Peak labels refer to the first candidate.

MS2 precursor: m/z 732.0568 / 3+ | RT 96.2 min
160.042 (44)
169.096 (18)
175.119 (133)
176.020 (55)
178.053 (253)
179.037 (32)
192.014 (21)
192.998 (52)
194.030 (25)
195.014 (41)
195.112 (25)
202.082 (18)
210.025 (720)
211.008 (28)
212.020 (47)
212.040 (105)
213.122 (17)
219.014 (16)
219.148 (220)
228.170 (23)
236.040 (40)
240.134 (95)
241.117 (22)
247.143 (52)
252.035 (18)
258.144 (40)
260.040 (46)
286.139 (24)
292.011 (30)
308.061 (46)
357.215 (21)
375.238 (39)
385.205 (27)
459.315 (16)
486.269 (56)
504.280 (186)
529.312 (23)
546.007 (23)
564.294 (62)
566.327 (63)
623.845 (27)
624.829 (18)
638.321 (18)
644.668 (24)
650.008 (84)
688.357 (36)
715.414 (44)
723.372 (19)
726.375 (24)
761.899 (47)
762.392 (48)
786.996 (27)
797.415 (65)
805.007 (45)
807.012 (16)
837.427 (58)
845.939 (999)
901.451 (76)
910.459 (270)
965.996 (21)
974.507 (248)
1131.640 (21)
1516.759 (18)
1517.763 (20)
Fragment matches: 175.119 = y1, 459.315 = y3, 1131.640 = y9, 566.327 = y9^2+, 623.845 = y10^2+, 688.357 = y11^2+, 761.899 = y12^2+, 797.415 = y13^2+, 845.939 = y14^2+, 910.459 = y15^2+, 974.507 = y16^2+, 650.008 = y16^3+, 247.143 = b2, 375.238 = b3, 504.280 = b4, 837.427 = y14-NH3^2+, 901.451 = y15-H2O^2+, 965.996 = y16-NH3^2+, 486.269 = b4-H2O, 219.148 = a2, 726.375 = precursor-NH3^3+, 169.096 = int(PA), 228.170 = int(VK), 240.134 = int(KE-H2O), 258.144 = int(KE), 357.215 = int(VKE)
Possible identities:
1) FVKEPAFEDITLESERKR: 99%
Elemental formula: C98H156N26O31 | Calculated monoisotopic mass: 2193.1430 Da | Error: +2.5 ppm | Matched intensity: 58%

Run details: Species in the dataset: Homo sapiens and Mus musculus. The proteins had been digested by trypsin. Instrument: Q Exactive.